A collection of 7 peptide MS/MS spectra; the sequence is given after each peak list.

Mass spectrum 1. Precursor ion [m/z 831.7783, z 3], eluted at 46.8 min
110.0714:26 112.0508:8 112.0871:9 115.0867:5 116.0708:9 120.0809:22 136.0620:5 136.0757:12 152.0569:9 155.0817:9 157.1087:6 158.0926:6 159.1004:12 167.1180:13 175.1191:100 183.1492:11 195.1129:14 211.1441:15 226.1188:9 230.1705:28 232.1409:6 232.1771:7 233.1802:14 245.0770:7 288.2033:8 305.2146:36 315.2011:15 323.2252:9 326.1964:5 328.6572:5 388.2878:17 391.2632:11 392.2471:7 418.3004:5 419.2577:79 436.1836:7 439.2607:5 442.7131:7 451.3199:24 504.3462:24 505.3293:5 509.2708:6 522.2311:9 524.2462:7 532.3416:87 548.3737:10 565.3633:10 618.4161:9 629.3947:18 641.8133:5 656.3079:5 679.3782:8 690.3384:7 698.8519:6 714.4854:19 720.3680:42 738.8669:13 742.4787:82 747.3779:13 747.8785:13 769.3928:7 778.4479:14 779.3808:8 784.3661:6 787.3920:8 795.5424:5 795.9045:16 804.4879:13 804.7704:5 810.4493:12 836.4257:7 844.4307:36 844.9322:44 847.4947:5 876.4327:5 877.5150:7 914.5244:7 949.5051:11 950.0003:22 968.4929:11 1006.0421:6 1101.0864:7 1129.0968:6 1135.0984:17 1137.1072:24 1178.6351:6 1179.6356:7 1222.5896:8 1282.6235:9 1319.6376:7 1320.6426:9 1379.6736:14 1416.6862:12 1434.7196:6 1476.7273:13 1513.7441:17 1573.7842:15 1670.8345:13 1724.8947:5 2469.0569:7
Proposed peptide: [TMTpro]-NLPLPPPPPPRGGDLM[Oxidation]AYDR, very likely
Calculated mass: 2492.3171 Da; Cleavages seen: 8 of 19
Fragment annotation:
  112.0871 imm. R-NH3
  136.0757 imm. Y
  157.1087 y1-H2O
  158.0926 y1-NH3
  175.1191 y1
  305.2146 whole tag
  391.2632 a1
  419.2577 b1
  436.1836 y3-NH3
  504.3462 a2
  524.2462 y4
  532.3416 b2
  629.3947 b3
  714.4854 a4
  720.3680 y6-CH4SO
  742.4787 b4
  747.3779 y14-CH4SO^2
  747.8785 y14-CH4SO^2 isotope
  779.3808 y14^2
  784.3661 y6
  810.4493 precursor-CH4SO^3
  844.4307 y16-CH4SO^2
  844.9322 y16-CH4SO^2 isotope
  876.4327 y16^2

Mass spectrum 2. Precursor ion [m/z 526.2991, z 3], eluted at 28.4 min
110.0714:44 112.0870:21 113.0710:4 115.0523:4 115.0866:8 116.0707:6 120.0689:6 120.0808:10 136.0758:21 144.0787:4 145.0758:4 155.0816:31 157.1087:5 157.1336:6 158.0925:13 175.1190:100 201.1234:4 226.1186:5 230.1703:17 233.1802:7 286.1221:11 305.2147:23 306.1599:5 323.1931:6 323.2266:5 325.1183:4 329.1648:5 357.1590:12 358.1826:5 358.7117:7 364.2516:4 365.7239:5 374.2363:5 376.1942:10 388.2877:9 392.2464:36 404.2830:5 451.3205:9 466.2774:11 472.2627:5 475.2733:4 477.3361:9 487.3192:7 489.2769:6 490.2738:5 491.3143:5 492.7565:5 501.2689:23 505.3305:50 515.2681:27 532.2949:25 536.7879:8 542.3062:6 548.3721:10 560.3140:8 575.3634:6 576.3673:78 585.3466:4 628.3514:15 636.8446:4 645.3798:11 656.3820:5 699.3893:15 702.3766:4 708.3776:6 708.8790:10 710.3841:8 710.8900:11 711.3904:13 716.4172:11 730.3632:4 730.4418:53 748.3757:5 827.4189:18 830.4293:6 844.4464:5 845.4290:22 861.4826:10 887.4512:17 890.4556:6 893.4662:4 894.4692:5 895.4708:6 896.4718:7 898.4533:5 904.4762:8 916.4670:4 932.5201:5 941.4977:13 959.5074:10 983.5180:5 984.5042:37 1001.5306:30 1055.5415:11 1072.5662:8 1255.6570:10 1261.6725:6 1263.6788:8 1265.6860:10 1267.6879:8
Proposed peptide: [TMTpro]-SLAPGMALGSGRR, near certain
Calculated mass: 1575.8840 Da; Cleavages seen: 10 of 12
Fragment annotation:
  112.0870 imm. R-NH3
  155.0816 int. PG
  157.1087 y1-H2O
  158.0925 y1-NH3
  175.1190 y1
  226.1186 int. APG
  286.1221 int. PGM
  305.2147 whole tag
  323.1931 y6^2
  357.1590 int. APGM
  358.1826 int. GSGR
  358.7117 y7^2
  364.2516 a1
  392.2464 b1
  475.2733 y4
  477.3361 a2
  487.3192 b2-H2O
  492.7565 y10-NH3^2
  501.2689 y10^2
  505.3305 b2
  515.2681 y5-NH3
  532.2949 y5
  536.7879 y11^2
  548.3721 a3
  576.3673 b3
  628.3514 y6-NH3
  645.3798 y6
  699.3893 y7-NH3
  716.4172 y7
  730.4418 b5
  830.4293 y8-NH3
  861.4826 b6
  887.4512 y9-NH3
  904.4762 y9
  932.5201 b7
  983.5180 y10-H2O
  984.5042 y10-NH3
  1001.5306 y10
  1055.5415 y11-NH3
  1072.5662 y11

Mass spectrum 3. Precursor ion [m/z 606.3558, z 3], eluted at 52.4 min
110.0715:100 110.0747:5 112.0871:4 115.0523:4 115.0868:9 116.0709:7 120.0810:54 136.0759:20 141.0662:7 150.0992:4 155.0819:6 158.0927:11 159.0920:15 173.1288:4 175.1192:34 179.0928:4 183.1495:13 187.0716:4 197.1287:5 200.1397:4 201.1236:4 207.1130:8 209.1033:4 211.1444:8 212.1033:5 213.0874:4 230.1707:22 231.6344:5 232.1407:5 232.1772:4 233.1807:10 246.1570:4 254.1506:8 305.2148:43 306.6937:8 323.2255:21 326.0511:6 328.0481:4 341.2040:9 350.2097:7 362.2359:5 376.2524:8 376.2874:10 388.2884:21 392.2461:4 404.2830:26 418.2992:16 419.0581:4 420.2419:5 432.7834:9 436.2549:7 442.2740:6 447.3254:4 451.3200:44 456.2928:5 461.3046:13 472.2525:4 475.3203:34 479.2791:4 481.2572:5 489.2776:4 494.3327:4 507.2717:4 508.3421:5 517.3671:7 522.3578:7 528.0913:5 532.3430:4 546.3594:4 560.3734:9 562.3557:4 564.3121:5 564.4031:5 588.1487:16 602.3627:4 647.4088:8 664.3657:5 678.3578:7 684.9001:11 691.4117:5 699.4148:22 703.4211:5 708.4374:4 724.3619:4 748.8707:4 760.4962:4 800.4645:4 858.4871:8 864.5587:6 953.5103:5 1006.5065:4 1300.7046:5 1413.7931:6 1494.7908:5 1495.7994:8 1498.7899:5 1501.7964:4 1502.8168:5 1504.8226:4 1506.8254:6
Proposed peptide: [TMTpro]-VIACFDSLK[TMTpro]GR, near certain
Calculated mass: 1816.0526 Da; Cleavages seen: 6 of 10
Fragment annotation:
  112.0871 imm. R-NH3
  120.0810 imm. F
  158.0927 y1-NH3
  175.1192 y1
  232.1407 y2
  305.2148 whole tag
  376.2874 a1
  404.2830 b1
  432.7834 y5^2
  517.3671 b2
  691.4117 b4
  760.4962 y4-NH3
  864.5587 y5
  953.5103 b6
  1300.7046 y9
  1413.7931 y10

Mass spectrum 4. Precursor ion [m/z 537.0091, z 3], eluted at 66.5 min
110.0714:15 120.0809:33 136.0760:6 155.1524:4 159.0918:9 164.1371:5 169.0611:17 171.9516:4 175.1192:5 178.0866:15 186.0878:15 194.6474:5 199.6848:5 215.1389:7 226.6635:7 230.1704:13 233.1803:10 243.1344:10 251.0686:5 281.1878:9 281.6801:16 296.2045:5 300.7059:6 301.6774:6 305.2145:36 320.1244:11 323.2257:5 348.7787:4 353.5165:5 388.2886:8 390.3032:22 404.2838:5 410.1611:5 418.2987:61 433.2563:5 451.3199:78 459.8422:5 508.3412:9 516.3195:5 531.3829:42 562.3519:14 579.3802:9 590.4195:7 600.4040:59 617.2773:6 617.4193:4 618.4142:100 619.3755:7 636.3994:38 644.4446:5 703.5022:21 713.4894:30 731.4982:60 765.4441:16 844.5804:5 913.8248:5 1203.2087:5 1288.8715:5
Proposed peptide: [TMTpro]-ILSLLEGQK[TMTpro], near certain
Calculated mass: 1608.0107 Da; Cleavages seen: 8 of 8
Fragment annotation:
  186.0878 int. GQ
  215.1389 int. LE-CO
  243.1344 int. LE
  281.6801 y2-NH3^2
  305.2145 whole tag
  390.3032 a1
  418.2987 b1
  451.3199 y1
  531.3829 b2
  562.3519 y2-NH3
  579.3802 y2
  590.4195 a3
  600.4040 b3-H2O
  618.4142 b3
  619.3755 y3-NH3
  636.3994 y3
  703.5022 a4
  713.4894 b4-H2O
  731.4982 b4
  765.4441 y4
  844.5804 b5

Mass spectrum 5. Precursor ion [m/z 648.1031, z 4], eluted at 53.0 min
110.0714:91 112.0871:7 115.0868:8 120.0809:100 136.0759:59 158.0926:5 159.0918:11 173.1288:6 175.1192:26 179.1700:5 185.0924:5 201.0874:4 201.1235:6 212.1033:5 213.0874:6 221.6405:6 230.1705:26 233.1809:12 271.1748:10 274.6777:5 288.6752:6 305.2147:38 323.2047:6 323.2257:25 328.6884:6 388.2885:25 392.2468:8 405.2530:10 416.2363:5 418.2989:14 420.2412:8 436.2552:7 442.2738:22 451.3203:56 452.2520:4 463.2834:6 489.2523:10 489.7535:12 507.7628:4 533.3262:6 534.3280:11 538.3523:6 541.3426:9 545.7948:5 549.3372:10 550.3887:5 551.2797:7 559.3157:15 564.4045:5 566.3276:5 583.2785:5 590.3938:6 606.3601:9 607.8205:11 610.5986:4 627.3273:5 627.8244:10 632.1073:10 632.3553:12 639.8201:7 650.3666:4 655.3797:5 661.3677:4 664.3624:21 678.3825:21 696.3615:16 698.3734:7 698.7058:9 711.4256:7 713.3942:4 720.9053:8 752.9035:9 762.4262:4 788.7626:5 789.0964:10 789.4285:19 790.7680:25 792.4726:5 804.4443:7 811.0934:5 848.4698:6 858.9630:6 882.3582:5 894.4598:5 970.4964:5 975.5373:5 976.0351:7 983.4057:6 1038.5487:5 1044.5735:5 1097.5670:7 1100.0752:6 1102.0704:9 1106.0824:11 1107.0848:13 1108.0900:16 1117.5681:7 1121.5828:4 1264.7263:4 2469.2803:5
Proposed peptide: [TMTpro]-DRPM[Oxidation]EESLLLFEAMRK[TMTpro], near certain
Calculated mass: 2588.3952 Da; Cleavages seen: 8 of 15
Fragment annotation:
  112.0871 imm. R-NH3
  120.0809 imm. F
  288.6752 b2^2
  305.2147 whole tag
  328.6884 b3-NH3^2
  392.2468 a1
  405.2530 y4^2
  420.2412 b1
  451.3203 y1
  559.3157 b2-NH3
  583.2785 b7^2
  590.3938 y2-NH3
  632.1073 precursor-CH4SO^4
  632.3553 precursor-CH4SO^4 isotope
  639.8201 b8^2
  655.3797 b3-H2O
  696.3615 b9^2
  752.9035 b10^2
  792.4726 y4-NH3

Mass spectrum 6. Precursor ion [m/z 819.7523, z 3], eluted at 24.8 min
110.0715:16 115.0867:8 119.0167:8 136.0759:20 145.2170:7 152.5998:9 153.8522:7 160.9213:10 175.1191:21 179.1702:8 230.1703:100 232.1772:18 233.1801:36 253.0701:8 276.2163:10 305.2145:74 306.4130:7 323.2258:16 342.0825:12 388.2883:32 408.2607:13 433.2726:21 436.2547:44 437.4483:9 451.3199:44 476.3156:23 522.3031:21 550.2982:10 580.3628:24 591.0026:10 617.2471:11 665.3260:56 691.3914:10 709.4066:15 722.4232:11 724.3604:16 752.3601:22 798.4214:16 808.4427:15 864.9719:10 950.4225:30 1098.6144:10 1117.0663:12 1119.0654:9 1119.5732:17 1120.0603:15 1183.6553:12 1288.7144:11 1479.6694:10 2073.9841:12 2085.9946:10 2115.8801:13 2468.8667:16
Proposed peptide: [TMTpro]-MNDSM[Oxidation]DTSNK[TMTpro]EEK[TMTpro], near certain
Calculated mass: 2456.2345 Da; Cleavages seen: 8 of 12
Fragment annotation:
  305.2145 whole tag
  408.2607 a1
  436.2547 b1
  451.3199 y1
  522.3031 a2
  550.2982 b2
  580.3628 y2
  665.3260 b3
  691.3914 y3-H2O
  709.4066 y3
  722.4232 y7^2
  724.3604 a4
  752.3601 b4
  798.4214 precursor-CH4SO^3
  950.4225 b6-CH4SO

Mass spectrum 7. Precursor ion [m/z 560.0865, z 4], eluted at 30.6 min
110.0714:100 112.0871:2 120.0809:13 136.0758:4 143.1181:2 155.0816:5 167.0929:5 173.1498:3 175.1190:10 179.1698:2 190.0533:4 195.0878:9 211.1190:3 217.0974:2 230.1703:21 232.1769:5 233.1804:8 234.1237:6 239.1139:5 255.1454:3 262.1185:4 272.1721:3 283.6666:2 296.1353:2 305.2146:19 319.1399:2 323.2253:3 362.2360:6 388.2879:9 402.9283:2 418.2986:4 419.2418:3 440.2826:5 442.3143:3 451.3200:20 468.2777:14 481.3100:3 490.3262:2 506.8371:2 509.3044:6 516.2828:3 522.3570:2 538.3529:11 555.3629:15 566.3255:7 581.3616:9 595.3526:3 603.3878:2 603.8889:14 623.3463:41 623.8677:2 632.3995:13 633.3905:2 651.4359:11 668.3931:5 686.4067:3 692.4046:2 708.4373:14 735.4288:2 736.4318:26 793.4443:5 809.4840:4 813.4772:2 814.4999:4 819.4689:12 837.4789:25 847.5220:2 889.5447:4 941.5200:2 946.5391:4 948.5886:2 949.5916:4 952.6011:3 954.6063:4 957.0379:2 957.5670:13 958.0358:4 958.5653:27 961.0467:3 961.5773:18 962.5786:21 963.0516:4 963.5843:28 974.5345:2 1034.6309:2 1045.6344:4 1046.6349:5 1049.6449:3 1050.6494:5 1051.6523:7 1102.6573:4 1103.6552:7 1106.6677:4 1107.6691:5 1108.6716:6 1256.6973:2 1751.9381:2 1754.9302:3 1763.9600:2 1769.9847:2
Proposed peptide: [TMTpro]-GFGGITHGPPEK[TMTpro]K[TMTpro], near certain
Calculated mass: 2236.3150 Da; Cleavages seen: 12 of 12
Fragment annotation:
  110.0714 imm. H
  120.0809 imm. F
  155.0816 int. GP
  167.0929 int. HG-CO
  195.0878 int. HG
  211.1190 int. TH-CO
  239.1139 int. TH
  262.1185 int. FGG
  296.1353 int. THG
  305.2146 whole tag
  362.2360 b1
  402.9283 y5^3
  442.3143 y2^2
  451.3200 y1
  481.3100 a2
  506.8371 y3^2
  509.3044 b2
  516.2828 b8^2
  555.3629 y4^2
  566.3255 b3
  595.3526 a4
  603.8889 y5^2
  623.3463 b4
  632.3995 y6^2
  708.4373 a5
  736.4318 b5
  809.4840 a6
  819.4689 b6-H2O
  837.4789 b6
  946.5391 a7
  974.5345 b7
  1769.9847 b12-NH3

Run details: This one is from Homo sapiens. Sample conditions: strain: LNCaP; material: nuclear lysate. The proteins had been digested by trypsin. The instrument was Orbitrap Exploris 480, and the fragmentation method was HCD.